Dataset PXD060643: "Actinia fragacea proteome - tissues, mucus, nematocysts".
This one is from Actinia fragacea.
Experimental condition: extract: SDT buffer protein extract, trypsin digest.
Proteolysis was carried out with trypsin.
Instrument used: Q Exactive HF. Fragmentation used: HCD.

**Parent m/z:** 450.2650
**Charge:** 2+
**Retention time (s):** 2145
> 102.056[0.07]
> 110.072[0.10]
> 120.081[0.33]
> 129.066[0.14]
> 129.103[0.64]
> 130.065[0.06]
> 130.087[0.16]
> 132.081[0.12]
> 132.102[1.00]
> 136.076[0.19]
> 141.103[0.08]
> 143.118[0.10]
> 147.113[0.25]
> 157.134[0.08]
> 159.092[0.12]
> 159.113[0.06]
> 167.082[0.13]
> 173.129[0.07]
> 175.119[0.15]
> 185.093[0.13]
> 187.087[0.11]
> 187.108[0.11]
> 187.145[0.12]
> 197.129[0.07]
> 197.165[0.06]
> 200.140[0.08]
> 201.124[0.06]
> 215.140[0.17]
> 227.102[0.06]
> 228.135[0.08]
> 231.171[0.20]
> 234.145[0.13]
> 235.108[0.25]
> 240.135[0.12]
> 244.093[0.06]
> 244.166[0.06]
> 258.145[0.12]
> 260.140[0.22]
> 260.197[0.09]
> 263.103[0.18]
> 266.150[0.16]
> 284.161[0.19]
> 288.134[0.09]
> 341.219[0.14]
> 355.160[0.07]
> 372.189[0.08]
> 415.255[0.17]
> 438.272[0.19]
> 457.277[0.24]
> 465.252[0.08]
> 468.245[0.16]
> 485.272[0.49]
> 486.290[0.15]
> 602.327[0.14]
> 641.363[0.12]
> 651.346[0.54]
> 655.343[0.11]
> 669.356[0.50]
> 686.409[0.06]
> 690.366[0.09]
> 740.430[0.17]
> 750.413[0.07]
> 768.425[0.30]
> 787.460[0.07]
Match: KENIPSVL
Reliability: confident, 98%
Close rivals: none found
Molecular formula: C40H70N10O13
Calculated mass: 898.5124 Da
Precursor mass error: +3.4 ppm
Cleavages seen: 5 of 7
Observed mass: 898.515 Da
Order not shown by the fragments: K1-E2, P5-S6
Ions assigned:
- immonium E, 102.056
- y1, 132.102
- y2, 231.171
- b2-H2O, 240.135
- b2, 258.145
- int. PSV-H2O, 266.150
- int. PSV, 284.161
- b3-NH3, 355.160
- b3, 372.189
- y4, 415.255
- a4, 457.277
- b4-NH3, 468.245
- b4, 485.272
- a6, 641.363
- b6-H2O, 651.346
- b6, 669.356
- a7, 740.430
- b7-H2O, 750.413
- b7, 768.425